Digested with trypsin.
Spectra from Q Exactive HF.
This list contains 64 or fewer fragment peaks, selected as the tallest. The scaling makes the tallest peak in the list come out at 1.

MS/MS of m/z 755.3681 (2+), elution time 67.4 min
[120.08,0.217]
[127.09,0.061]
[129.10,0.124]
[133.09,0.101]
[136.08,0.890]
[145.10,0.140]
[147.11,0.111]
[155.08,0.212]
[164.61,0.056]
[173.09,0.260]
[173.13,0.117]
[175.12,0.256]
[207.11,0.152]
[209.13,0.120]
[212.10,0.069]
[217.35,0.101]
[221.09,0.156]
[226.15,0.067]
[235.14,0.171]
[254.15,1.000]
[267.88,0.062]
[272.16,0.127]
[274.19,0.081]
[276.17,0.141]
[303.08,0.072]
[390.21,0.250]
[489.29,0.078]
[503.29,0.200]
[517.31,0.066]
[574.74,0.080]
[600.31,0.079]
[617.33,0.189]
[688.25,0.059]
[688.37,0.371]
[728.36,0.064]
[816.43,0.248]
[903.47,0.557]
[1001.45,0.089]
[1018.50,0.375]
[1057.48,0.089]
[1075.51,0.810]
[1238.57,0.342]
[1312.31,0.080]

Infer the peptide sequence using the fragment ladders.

With a charge of 2+, the precursor at m/z 755.3681 amounts to 1508.722 Da as a neutral molecule.

y series, read from the C-terminus, starting from water plus a proton (19.018):
y1 175.12: +156.10 = R
y2 276.17: +101.05 = T
y3 390.21: +114.04 = N
y4 503.29: +113.08 = L/I
y5 617.33: +114.04 = N
y6 688.37: +71.04 = A
y7 816.43: +128.06 = Q
y8 903.47: +87.04 = S
y9 1018.50: +115.03 = perhaps D
y10 1075.51: +57.01 = G
y11 1238.57: +163.06 = Y
Intact peptide (MH+) less the final y ion: 271.16 = unidentified residues

b fragments, read from the N-terminus, starting with one proton (1.007):
b2 173.09: +172.08 = a gap that fits A + T (order open)
b3 272.16: +99.07 = V

Partial sequence: [172.08 Da]VYG[115.03 Da]SQANLNTR. I and L are not distinguished.

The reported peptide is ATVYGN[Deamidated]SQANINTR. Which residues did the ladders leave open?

The gap of 172.08 is AT, calculated 172.085.
The gap of 115.03 is N[Deamidated], calculated 115.027.
The whole peptide comes to 1508.722 Da, against 1508.722 measured.

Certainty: 99%
Interpreted peaks:
imm. Y	136.08
a2	145.10
b2-18	155.08
b2	173.09
y1	175.12
internal YG	221.09
b3-18	254.15
b3	272.16
y2	276.17
y3	390.21
y4	503.29
y5-17	600.31
y5	617.33
y6	688.37
y7	816.43
y8	903.47
y9-17	1001.45
y9	1018.50
y10-18	1057.48
y10	1075.51
y11	1238.57